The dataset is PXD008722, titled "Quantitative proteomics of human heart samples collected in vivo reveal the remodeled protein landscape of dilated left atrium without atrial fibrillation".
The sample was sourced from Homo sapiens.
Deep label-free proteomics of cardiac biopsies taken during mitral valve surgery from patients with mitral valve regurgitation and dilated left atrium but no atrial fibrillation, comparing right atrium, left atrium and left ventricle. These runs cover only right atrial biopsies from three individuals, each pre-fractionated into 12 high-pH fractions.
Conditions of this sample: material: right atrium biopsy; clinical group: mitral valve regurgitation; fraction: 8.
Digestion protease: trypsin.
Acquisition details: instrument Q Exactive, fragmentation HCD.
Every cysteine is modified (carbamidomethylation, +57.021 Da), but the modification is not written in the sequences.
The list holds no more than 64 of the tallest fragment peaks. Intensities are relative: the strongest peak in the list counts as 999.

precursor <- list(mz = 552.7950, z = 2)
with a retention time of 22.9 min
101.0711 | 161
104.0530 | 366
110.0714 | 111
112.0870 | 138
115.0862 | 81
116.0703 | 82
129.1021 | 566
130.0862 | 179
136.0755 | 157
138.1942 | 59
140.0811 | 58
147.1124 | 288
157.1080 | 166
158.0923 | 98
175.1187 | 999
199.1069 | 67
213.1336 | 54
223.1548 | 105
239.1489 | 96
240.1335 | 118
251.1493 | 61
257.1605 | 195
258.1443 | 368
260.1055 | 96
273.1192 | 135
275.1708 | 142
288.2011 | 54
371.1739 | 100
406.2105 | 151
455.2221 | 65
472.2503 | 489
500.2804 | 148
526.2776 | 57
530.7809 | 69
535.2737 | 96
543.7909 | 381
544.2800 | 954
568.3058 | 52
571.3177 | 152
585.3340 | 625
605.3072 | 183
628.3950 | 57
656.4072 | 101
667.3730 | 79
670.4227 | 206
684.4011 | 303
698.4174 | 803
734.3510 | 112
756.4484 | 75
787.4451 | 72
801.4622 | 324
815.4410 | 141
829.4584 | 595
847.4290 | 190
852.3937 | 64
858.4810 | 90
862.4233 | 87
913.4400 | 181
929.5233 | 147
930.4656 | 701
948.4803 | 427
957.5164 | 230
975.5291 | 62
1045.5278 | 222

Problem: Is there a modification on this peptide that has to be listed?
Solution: Modifications to report: none.

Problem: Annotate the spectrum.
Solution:
104.05: Imm-M
112.09: Imm-R-NH3
157.11: y1-H2O
158.09: y1-NH3
175.12: y1
273.12: y2-NH3
500.28: b4
543.79: prec-H2O^2
544.28: prec-NH3^2
571.32: b5
605.31: y5
656.41: a6
667.37: b6-NH3
684.40: b6
734.35: y6
787.45: a7
815.44: b7
847.43: y7
913.44: b8-NH3
930.47: b8
948.48: y8

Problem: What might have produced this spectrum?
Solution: RTIEALMDR (very strong)
Probably mixed in: RVTDIIMQK/2 at m/z 552.32, with y1 147.11, y2 275.17, y3 406.21, b4 472.25, b5 585.33, b6 698.42, b7 829.46, b8 957.52